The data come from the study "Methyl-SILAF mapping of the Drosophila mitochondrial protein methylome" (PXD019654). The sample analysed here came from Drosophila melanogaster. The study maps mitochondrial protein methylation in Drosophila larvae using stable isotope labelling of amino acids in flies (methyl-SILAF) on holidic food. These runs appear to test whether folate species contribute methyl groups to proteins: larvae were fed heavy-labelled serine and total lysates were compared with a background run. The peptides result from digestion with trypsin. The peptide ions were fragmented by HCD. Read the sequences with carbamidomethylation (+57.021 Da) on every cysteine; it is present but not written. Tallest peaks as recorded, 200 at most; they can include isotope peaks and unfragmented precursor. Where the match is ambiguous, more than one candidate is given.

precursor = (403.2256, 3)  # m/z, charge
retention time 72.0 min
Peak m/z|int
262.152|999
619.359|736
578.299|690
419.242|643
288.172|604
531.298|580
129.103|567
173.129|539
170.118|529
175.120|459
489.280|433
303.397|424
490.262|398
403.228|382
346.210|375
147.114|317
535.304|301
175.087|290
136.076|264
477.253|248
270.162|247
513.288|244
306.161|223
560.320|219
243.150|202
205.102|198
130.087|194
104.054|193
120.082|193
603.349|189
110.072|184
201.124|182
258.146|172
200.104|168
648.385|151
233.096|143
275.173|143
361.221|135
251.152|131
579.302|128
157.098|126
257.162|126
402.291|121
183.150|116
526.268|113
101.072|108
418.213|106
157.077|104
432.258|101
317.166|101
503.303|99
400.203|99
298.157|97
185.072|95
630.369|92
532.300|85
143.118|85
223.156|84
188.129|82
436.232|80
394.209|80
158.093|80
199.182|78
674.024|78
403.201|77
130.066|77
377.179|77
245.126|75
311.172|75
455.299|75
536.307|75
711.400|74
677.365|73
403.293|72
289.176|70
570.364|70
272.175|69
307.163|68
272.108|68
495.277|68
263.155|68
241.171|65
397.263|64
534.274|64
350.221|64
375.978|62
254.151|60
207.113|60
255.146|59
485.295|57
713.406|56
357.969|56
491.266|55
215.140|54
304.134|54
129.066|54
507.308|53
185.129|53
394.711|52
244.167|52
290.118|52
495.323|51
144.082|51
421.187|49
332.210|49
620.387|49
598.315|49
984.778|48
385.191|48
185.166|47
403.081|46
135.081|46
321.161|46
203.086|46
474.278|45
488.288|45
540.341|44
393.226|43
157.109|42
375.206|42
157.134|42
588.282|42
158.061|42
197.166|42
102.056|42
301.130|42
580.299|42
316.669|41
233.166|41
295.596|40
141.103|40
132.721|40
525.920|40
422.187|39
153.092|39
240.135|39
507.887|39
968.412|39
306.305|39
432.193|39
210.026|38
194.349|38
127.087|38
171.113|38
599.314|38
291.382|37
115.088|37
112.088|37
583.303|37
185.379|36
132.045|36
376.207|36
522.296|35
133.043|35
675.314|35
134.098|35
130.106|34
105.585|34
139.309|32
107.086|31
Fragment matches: 147.114 is y1 | 275.173 is y2 | 346.210 is y3 | 477.253 is y4 | 578.299 is y5 | 677.365 is y6 | 317.166 is b3 | 418.213 is b4 | 531.298 is b5 | 630.369 is b6 | 129.103 is y1-H2O | 130.087 is y1-NH3 | 257.162 is y2-H2O | 258.146 is y2-NH3 | 400.203 is b4-H2O | 513.288 is b5-H2O | 713.406 is b7-H2O | 503.303 is a5 | 272.108 is int MGT-H2O | 290.118 is int MGT | 304.134 is int TMA | 403.201 is int MGTL | 432.193 is int TMAQ | 101.072 is imm. Q | 104.054 is imm. M | 130.106 is y1-H2O M+1 | 532.300 is b5 M+1 | 579.302 is y5 M+1
Top hit: KMGTLVTMAQK (near certain, 99%)
Mass error: +7.0 ppm | Explained intensity: 25% | Backbone bonds with an ion: 8 of 10 | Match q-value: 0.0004 | Protein: Large ribosomal subunit protein mL66 (mRpS18A, Q8IGA1) | Location: 109-119 | Neutral mass: 1206.655 Da